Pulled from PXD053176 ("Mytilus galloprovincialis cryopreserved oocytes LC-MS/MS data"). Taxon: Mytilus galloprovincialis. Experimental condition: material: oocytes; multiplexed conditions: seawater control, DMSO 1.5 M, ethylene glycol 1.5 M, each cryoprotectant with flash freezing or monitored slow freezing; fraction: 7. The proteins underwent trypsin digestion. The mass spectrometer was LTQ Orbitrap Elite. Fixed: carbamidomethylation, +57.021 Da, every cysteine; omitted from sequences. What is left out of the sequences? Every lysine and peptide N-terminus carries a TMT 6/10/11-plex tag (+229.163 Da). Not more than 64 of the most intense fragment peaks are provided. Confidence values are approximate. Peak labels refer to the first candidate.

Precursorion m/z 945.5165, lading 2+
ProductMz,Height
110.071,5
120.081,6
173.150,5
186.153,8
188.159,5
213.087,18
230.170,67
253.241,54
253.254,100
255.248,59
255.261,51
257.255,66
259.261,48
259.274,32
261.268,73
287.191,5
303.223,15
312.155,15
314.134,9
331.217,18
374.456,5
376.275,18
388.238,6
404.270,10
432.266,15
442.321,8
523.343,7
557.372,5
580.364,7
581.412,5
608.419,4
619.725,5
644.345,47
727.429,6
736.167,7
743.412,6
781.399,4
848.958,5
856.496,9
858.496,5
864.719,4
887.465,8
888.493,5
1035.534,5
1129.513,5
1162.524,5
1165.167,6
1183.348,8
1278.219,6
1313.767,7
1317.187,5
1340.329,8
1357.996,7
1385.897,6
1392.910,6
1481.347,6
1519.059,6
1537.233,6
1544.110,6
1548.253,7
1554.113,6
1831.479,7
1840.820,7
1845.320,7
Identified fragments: 376.275 = y1 +K | 523.343 = y2 +F | 580.364 = y3 +G | 727.429 = y4 +F | 887.465 = y5 +C | 331.217 = b1 +T | 432.266 = b2 +T | 644.345 = b4 +PD | 743.412 = b5 +V | 856.496 = b6 +I | 303.223 = a1 | 404.270 = a2 | 120.081 = imm(F) | 230.170 = tag ion
Best candidate: TTPDVIFCFGFK - very high, 99%
Formula: C84[13C]8H138N16[15N]2O22S; Precursor error: +1.1 ppm; Explained intensity: 24%; Protein match: Small ribosomal subunit protein eS24 (MGAL_10B046296, A0A8B6BL09); Protein's organism: Mytilus galloprovincialis; Observed mass: 1889.018 Da